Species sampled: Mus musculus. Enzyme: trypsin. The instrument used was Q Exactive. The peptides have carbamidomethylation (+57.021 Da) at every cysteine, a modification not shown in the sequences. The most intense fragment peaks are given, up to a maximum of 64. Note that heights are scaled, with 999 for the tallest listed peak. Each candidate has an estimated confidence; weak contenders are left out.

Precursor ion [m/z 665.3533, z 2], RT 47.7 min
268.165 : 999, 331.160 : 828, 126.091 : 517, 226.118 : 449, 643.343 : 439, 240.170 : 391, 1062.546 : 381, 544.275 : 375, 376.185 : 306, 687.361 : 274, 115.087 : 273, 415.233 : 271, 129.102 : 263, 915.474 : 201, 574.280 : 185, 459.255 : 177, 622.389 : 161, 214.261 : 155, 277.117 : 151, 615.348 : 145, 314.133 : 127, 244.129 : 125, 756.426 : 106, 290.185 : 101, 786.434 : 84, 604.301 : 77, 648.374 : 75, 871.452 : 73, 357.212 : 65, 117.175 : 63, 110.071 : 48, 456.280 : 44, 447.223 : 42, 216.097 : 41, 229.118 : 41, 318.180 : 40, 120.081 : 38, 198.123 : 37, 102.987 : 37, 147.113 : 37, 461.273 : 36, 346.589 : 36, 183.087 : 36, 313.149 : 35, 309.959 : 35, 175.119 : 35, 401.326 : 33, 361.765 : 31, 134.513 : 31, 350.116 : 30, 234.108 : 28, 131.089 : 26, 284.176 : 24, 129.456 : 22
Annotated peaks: b2 = 268.165, y3 = 331.160, imm(K(ac)-17) = 126.091, int. PQ = 226.118, b5 = 643.343, a2 = 240.170, y9 = 1062.546, b4 = 544.275, int. FEV = 376.185, y6 = 687.361, b3 = 415.233, y8 = 915.474, y5 = 574.280, y4 = 459.255, int. FE = 277.117, a5 = 615.348, y3-17 = 314.133, int. DK = 244.129, b6 = 756.426, int. K(+42.01)F-28 = 290.185, y7 = 786.434, b7 = 871.452, int. IDK = 357.212, int. VIDK = 456.280, int. K(+42.01)FE = 447.223, y2-18 = 216.097, int. EV = 229.118, int. K(+42.01)F = 318.180, imm(F) = 120.081, int. PQ-28 = 198.123, y3-18 = 313.149, y2 = 234.108
Possible identities:
- PK(+42.01)FEVIDKPQS (prob. 99%)
Modifications: acetylation on K2
Elemental formula: C61H96N14O19
Error: -4.2 ppm
Bond coverage: 8 of 10
Species: Mus musculus
Precursor neutral mass: 1328.692 Da
Order not fixed by the main ion series: P1-K2, Q10-S11